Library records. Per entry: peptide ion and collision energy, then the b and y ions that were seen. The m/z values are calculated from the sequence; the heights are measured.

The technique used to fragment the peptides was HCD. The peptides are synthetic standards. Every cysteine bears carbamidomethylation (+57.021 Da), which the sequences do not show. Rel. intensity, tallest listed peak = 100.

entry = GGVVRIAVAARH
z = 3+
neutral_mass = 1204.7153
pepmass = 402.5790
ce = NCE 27
m/z	intensité %	attribution
115.050	5	b2
156.077	7	y1
192.111	2	y3²⁺
214.119	6	b3
227.630	14	y4²⁺
235.148	6	b5²⁺
277.164	8	y5²⁺
291.690	3	b6²⁺
312.178	3	y2
312.682	1	y6²⁺
327.208	9	b7²⁺
376.742	2	b8²⁺
383.215	23	y3
412.261	2	b9²⁺
447.275	16	y8²⁺
447.780	6	b10²⁺
454.252	75	y4
469.288	18	b5
496.809	100	y9²⁺
525.830	5	b11²⁺
546.343	30	y10²⁺
553.320	29	y5
574.854	4	y11²⁺
582.372	9	b6
624.358	7	y6
653.409	31	b7
737.442	2	y7
752.478	7	b8
//

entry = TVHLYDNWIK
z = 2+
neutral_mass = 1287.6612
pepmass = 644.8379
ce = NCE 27
m/z	intensité %	attribution
147.113	8	y1
201.123	4	b2
260.197	4	y2
338.182	25	b3
446.276	2	y3
451.266	8	b4
544.780	100	y8²⁺
560.319	6	y4
594.314	3	y9²⁺
614.330	2	b5
675.346	4	y5
729.357	2	b6
838.409	20	y6
843.400	4	b7
951.493	18	y7
1029.479	6	b8
1088.552	9	y8
1142.563	2	b9
//

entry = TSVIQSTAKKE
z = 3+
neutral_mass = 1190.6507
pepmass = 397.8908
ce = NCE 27
m/z	intensité %	attribution
148.060	13	y1
189.087	40	b2
276.155	14	y2
288.155	8	b3
396.217	27	y7²⁺
404.250	11	y3
452.759	100	y8²⁺
475.287	12	y4
502.293	65	y9²⁺
545.809	62	y10²⁺
576.335	15	y5
663.367	70	y6
791.426	51	y7
904.510	18	y8
//

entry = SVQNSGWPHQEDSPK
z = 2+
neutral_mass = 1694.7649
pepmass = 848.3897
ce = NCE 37
m/z	intensité %	attribution
147.113	12	y1
187.108	17	b2
244.166	32	y2
315.166	11	b3
331.198	19	y3
429.209	3	b4
446.225	5	y4
469.222	4	y8²⁺
575.267	16	y5
703.326	23	y6
840.385	22	y7
937.437	100	y8
1123.517	4	y9
1180.538	5	y10
1267.570	12	y11
1381.613	4	y12
//